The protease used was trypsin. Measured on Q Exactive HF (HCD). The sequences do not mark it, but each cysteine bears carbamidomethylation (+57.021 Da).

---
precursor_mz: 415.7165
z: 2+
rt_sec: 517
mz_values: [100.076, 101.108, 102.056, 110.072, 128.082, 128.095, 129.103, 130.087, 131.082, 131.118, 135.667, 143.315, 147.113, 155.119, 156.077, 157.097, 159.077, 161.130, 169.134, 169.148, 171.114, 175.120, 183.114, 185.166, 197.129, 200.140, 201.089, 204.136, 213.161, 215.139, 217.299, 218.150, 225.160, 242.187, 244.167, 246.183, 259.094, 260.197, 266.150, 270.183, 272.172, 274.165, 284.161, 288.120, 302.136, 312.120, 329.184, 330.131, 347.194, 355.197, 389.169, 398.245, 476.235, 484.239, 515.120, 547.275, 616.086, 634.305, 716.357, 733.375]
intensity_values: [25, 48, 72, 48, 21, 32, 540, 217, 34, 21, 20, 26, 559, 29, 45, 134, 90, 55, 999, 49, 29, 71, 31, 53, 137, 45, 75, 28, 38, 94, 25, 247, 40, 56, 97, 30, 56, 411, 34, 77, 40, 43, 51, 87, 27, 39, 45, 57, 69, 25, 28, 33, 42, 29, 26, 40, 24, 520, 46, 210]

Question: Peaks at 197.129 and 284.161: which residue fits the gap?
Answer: The step is 87.032; serine (S) has residue mass 87.032 and matches it.

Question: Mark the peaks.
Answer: 147.113 y(1)+; 218.150 y(2)+; 347.194 y(3)+; 476.235 y(4)+; 547.275 y(5)+; 634.305 y(6)+; 733.375 y(7)+; 197.129 b(2)+; 284.161 b(3)+; 355.197 b(4)+; 484.239 b(5)+; 129.103 y(1)-H2O+; 130.087 y(1)-NH3+; 200.140 y(2)-H2O+; 329.184 y(3)-H2O+; 266.150 b(3)-H2O+; 169.134 a(2)+; 131.082 int(SA-CO); 159.077 int(SA); 201.089 int(AE); 259.094 int(EE); 288.120 int(SAE); 312.120 int(AEE-H2O); 330.131 int(AEE); 101.108 immonium K; 102.056 immonium E

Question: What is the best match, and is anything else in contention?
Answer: PVSAEEAK (confident, 99%)

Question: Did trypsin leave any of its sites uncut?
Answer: The peptide contains none.

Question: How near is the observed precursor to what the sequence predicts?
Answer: Taking 415.7164 as the calculated m/z, the error equals +0.4 ppm.